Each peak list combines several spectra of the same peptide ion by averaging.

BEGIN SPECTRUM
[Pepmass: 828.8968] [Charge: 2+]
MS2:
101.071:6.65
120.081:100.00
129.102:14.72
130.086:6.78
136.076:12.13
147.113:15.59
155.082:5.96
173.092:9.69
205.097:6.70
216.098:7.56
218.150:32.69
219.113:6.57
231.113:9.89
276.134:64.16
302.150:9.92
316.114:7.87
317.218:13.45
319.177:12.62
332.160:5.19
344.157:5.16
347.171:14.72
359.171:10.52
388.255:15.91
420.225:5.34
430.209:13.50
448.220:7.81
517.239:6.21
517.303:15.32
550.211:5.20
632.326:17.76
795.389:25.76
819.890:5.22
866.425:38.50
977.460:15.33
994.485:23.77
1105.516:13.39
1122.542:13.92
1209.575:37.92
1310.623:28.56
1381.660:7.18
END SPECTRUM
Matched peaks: {"147.113": "y1 +K", "218.150": "y2 +A", "317.218": "y3 +V", "388.255": "y4 +A", "517.303": "y5 +E", "632.326": "y6 +D", "795.389": "y7 +Y", "866.425": "y8 +A", "994.485": "y9 +Q", "1122.542": "y10 +Q", "1209.575": "y11 +S", "1310.623": "y12 +T", "1381.660": "y13 +A", "276.134": "b3 +AGF", "347.171": "b4 +A", "448.220": "b5 +T", "129.102": "y1-H2O", "130.086": "y1-NH3", "977.460": "y9-NH3", "1105.516": "y10-NH3", "430.209": "b5-H2O", "517.239": "b6-H2O", "101.071": "a2", "319.177": "a4", "420.225": "a5", "819.890": "p-H2O^2", "155.082": "int AT-H2O", "173.092": "int AT", "205.097": "int GF", "216.098": "int SQ", "219.113": "int FA", "316.114": "int DEA", "344.157": "int SQQ", "120.081": "imm(F)", "136.076": "imm(Y)"}
Suggested sequence: AGFATSQQAYDEAVAK, firm, 99%

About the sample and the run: Species sampled: Escherichia coli. These are HCD spectra.